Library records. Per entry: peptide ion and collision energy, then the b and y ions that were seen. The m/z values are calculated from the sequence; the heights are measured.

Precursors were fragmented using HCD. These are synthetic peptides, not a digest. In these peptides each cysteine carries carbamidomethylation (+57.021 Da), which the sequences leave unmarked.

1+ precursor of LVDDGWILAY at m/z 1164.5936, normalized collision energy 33
182.081|3.9 [y1];213.160|8.5 [b2];253.118|6.9 [y2];328.187|10.8 [b3];366.202|3.3 [y3];443.214|18.2 [b4];479.286|2.0 [y4];500.235|20.3 [b5];
686.314|100.0 [b6];799.398|60.8 [b7];912.483|15.7 [b8];983.520|9.4 [b9]

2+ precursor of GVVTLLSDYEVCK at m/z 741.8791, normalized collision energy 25
147.113|5.4 [y1];157.097|10.1 [b2];256.166|16.3 [b3];307.143|25.1 [y2];357.213|19.1 [b4];406.212|12.4 [y3];470.297|18.4 [b5];507.234|1.8 [y8++];
535.254|7.0 [y4];563.776|2.5 [y9++];583.381|13.3 [b6];614.300|4.2 [y10++];663.834|5.1 [y11++];670.413|4.1 [b7];698.318|13.8 [y5];785.440|1.5 [b8];
813.345|22.9 [y6];900.377|100.0 [y7];948.504|1.1 [b9];1013.461|96.8 [y8];1077.546|1.6 [b10];1126.545|29.2 [y9];1176.615|1.7 [b11];1227.593|36.7 [y10];
1326.661|5.5 [y11]

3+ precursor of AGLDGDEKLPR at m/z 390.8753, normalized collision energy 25
129.066|11.5 [b2];136.589|0.1 [y2++];175.119|1.9 [y1];193.132|0.1 [y3++];242.150|1.7 [b3];257.179|1.1 [y4++];272.172|14.2 [y2];321.700|7.5 [y5++];
357.177|1.0 [b4];379.214|2.3 [y6++];385.256|10.2 [y3];407.725|30.7 [y7++];414.198|0.1 [b5];465.238|77.7 [y8++];513.351|6.0 [y4];521.780|44.7 [y9++];
529.225|0.7 [b6];550.291|100.0 [y10++];642.393|4.7 [y5];757.420|1.4 [y6];786.363|0.1 [b8];814.442|3.9 [y7];929.469|6.1 [y8]

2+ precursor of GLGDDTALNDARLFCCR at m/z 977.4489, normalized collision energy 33
171.113|5.1 [b2];175.119|26.8 [y1];228.134|2.3 [b3];335.150|6.4 [y2];343.161|3.4 [b4];458.188|3.1 [b5];495.180|8.1 [y3];549.253|1.0 [y8++];
559.236|3.5 [b6];606.274|4.2 [y9++];630.273|5.6 [b7];642.249|10.1 [y4];662.816|3.5 [y10++];698.335|7.6 [y11++];743.357|3.3 [b8];748.858|100.0 [y12++];
755.333|12.9 [y5];806.372|59.4 [y13++];863.885|2.8 [y14++];892.396|5.8 [y15++];948.938|2.7 [y16++];972.427|11.7 [b10];982.471|25.3 [y7];1199.565|4.0 [b12];
1312.649|2.8 [b13];1459.718|1.0 [b14]

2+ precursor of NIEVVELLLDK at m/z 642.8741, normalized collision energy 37
147.113|20.7 [y1];228.134|100.0 [b2];262.140|51.2 [y2];357.177|61.7 [b3];375.224|62.3 [y3];456.245|5.6 [b4];488.308|49.9 [y4];601.392|36.8 [y5];
730.435|31.1 [y6];829.503|38.1 [y7];928.571|25.1 [y8];1057.614|36.2 [y9]

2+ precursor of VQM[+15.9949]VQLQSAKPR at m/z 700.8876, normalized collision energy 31
175.119|10.4 [y1];228.134|66.3 [b2];272.172|65.5 [y2];375.170|65.4 [b3];400.267|21.7 [y3];464.272|2.1 [y8++];471.304|11.9 [y4];474.238|15.8 [b4];
513.806|5.2 [y9++];558.336|41.0 [y5];587.324|42.3 [y10++];602.297|11.3 [b5];651.353|40.6 [y11++];686.394|58.5 [y6];715.381|10.9 [b6];799.478|63.4 [y7];
843.439|4.3 [b7];927.537|100.0 [y8];1001.508|2.6 [b9];1026.605|62.3 [y9];1173.641|49.8 [y10]